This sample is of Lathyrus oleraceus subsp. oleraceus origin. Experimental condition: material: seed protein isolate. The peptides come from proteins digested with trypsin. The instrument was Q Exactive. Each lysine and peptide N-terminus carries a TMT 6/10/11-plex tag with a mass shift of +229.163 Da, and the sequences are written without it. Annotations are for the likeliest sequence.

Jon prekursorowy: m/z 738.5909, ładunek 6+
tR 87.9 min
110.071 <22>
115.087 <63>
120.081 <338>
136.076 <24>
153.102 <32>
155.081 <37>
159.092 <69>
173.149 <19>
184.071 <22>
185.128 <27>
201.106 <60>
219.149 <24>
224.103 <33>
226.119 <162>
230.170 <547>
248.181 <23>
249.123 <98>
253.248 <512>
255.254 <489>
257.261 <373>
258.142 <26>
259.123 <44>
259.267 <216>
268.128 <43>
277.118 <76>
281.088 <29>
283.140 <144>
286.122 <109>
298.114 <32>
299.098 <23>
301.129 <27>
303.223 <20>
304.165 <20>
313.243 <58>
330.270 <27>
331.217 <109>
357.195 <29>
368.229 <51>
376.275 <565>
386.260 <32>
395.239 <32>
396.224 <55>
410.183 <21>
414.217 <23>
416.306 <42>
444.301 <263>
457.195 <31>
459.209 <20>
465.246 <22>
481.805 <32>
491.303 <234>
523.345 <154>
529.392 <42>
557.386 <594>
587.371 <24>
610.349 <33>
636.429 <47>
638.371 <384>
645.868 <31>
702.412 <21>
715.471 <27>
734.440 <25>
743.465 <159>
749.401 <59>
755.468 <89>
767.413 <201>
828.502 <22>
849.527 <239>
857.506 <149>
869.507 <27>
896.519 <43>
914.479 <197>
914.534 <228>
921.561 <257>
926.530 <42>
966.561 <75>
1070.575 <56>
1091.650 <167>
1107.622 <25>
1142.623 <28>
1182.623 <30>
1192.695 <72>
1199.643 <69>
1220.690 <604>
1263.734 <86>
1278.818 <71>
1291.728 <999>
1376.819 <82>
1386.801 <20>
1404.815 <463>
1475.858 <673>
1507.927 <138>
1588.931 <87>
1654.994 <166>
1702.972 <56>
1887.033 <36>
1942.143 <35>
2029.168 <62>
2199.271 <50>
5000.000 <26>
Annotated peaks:
120.081: immonium F
185.128: internal-AI
226.119: internal-PQ
230.170: whole tag
249.123: internal-FT
283.140: internal-PQG
376.275: y1
396.224: internal-PQGL
481.805: b4(2+)
523.345: y2
587.371: internal-TQK
636.429: y3
734.440: internal-FTQK
849.527: b3
921.561: y6
1091.650: b5
1192.695: a6
1220.690: b6
1263.734: a7
1278.818: y7
1291.728: b7
1376.819: a8
1386.801: b8-H2O
1404.815: b8
1475.858: b9
1507.927: y9
1588.931: b10
1654.994: y10
1702.972: b11
1887.033: b13-NH3
1942.143: y13
2029.168: y14
2199.271: y16
First choice: FKDLEEAIALNNSVPQGLSSSIFTQKPSTIFK
Confidence: very high
Elemental formula: C191[13C]16H333N43[15N]4O58; Calculated mass: 4425.4971 Da; Precursor error: +1.1 ppm; Matched intensity: 52%; Backbone bonds with an ion: 19 of 31; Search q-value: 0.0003; Neutral mass: 4425.502 Da
Probably mixed in: TIIWNGPMGVFEFDK/3 at m/z 738.07, with b2 444.301, y2 491.303, b3 557.386, y3 638.371, b4 743.465, y4 767.413, b5 857.506, y5 914.479, b6 914.534, y7 1070.575, b8 1142.623, b9 1199.643